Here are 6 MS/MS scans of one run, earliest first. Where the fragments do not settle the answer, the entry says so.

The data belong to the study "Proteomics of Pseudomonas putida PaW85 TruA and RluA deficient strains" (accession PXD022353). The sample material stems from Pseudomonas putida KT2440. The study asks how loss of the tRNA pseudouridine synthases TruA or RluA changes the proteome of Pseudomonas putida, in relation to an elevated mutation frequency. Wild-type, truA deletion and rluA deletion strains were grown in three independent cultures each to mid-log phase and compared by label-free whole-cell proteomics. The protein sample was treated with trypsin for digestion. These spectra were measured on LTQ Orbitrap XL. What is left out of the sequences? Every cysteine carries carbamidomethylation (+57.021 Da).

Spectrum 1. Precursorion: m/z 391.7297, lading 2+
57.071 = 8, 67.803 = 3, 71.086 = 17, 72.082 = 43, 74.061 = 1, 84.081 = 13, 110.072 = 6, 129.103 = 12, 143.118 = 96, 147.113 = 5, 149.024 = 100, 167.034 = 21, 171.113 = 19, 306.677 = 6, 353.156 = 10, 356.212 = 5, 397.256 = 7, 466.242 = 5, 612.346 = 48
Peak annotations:
m/z 147.11: y1 +K
m/z 397.26: y3 +HL
m/z 612.35: y5 +SQ
m/z 306.68: y5(2+)
m/z 356.21: y6(2+) +V
m/z 171.11: b2 +AV
m/z 129.10: y1-18
m/z 143.12: a2
m/z 353.16: internal SQH
m/z 466.24: internal SQHL
m/z 72.08: immonium V
m/z 84.08: immonium K-17
m/z 110.07: immonium H
Call: AVSQHLK [moderate]

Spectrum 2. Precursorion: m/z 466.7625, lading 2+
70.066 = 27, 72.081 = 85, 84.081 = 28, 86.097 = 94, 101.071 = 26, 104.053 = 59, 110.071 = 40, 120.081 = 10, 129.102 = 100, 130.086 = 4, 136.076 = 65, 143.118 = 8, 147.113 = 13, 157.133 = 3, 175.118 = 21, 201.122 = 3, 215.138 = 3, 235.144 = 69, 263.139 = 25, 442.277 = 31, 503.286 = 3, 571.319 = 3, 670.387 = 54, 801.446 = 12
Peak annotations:
m/z 175.12: y1 +R
m/z 442.28: y4 +PVA
m/z 571.32: y5 +E
m/z 670.39: y6 +V
m/z 263.14: b2 +YV
m/z 235.14: a2
m/z 70.07: immonium P
m/z 72.08: immonium V
m/z 136.08: immonium Y
Call: YVVEPVAR [moderate]

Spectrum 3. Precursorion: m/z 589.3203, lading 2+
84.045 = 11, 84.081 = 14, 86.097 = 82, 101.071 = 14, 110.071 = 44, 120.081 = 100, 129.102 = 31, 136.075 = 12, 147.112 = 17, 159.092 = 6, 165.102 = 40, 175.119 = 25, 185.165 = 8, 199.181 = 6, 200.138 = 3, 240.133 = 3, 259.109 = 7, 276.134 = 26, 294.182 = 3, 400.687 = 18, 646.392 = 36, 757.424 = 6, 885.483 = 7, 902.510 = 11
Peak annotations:
m/z 147.11: y1 +K
m/z 294.18: y2 +F
m/z 646.39: y6
m/z 902.51: y8 +QQ
m/z 276.13: b2 +FQ
m/z 129.10: y1-18
m/z 757.42: y7-17
m/z 885.48: y8-17
m/z 259.11: b2-17
m/z 240.13: internal PAA
m/z 84.05: immonium Q-17
m/z 84.08: immonium K-17
m/z 86.10: immonium L/I
m/z 101.07: immonium Q
m/z 120.08: immonium F
Call: FQQQPAALFK [high]

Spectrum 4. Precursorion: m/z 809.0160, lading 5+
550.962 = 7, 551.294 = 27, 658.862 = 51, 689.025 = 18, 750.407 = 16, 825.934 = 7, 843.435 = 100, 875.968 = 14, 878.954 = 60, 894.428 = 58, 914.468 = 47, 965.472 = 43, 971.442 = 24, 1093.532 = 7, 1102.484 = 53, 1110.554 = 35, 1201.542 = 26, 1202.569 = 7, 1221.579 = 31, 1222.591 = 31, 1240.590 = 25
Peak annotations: no ion series assigned
Call: no peptide assigned

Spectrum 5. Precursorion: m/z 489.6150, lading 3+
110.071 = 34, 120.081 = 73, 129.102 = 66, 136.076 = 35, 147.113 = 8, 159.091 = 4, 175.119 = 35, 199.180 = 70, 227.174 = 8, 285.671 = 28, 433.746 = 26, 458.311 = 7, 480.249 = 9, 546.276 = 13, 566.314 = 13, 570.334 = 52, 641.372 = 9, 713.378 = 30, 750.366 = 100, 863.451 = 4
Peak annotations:
m/z 175.12: y1 +R
m/z 570.33: y5
m/z 285.67: y5(2+)
m/z 641.37: y6 +A
m/z 566.31: b5
m/z 713.38: b6 +F
m/z 110.07: immonium H
m/z 120.08: immonium F
Call: HIAMLFIAPGLQR [high]

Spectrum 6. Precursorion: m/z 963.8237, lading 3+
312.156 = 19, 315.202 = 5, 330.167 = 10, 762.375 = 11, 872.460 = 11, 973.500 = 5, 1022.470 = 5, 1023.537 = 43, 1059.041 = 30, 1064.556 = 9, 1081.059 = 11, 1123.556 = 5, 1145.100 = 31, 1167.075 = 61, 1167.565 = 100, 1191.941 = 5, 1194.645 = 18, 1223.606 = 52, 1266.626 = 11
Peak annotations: no ion series assigned
Call: no peptide assigned